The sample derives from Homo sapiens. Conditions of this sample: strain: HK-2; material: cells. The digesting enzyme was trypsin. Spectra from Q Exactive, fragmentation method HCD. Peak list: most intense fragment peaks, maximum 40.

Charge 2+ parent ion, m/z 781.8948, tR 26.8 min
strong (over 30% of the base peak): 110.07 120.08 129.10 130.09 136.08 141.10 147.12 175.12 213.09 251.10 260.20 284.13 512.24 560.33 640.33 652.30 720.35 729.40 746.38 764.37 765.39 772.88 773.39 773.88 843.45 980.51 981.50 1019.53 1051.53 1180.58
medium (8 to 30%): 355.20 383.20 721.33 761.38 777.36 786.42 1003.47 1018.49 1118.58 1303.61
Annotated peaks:
y1 +K 147.12
y2 +L 260.20
y4 +WN 560.33
y6 +PE 786.42
y7 +G 843.45
y8 +H 980.51
y9 +A 1051.53
y10 +E 1180.58
y11²⁺ +V 640.33
y13²⁺ +PD 746.38
b3 +APD 284.13
b5 +VE 512.24
b7 +AH 720.35
b8 +G 777.36
b10 +PE 1003.47
b12 +WN 1303.61
b12²⁺ 652.30
y1-H2O 129.10
y1-NH3 130.09
a2 141.10
parent-H2O²⁺ 772.88
parent-NH3²⁺ 773.39
internal PD 213.09
imm(H) 110.07
Rank 1: APDVEAHGPEWNLK
Confidence: 99%
Chemical formula: C70H103N19O22; Calculated monoisotopic mass: 1561.7525 Da; Precursor mass error: +14.4 ppm; Cleavages seen: 10 of 13; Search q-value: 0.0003; Protein: Neuroblast differentiation-associated protein AHNAK (AHNAK, Q09666); Organism: Homo sapiens